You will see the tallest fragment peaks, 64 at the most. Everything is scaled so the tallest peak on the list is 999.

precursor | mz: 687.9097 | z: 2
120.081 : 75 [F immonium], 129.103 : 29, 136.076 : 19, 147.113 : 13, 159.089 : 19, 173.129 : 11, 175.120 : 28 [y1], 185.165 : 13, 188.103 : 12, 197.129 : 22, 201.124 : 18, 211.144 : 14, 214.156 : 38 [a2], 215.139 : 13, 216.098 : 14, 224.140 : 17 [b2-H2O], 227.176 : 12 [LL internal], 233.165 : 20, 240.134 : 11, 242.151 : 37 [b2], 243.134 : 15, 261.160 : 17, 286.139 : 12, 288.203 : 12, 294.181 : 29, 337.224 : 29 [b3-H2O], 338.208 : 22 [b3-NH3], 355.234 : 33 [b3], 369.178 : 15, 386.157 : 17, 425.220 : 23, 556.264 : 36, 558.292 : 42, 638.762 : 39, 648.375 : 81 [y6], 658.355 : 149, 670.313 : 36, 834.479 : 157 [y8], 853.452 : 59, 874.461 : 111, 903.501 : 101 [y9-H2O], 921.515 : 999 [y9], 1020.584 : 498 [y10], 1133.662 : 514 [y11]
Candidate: QLLVSSVFAALAR (prob. 0.99)
Calculated monoisotopic mass: 1373.8031 Da
Error: +1.3 ppm
Intensity explained: 76%
Order not shown by the fragments: Q1-L2, S6-V7, F8-A12

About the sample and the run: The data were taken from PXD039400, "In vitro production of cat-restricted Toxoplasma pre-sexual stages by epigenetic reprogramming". The study's record names Homo sapiens and Toxoplasma gondii RH. The sample: strain: RH AP2XII-1 mAID / AP2XI-2 mAID; material: infected human foreskin fibroblast cells; genotype: AP2XII-1 and AP2XI-2 conditional double knockdown (auxin-inducible degron); treatment: indole-3-acetic acid (AP2 depletion); time: 48 h; medium: DMEM with 10% fetal bovine serum. Proteins were cut into peptides with trypsin. Mass spectrometer used: Q Exactive HF.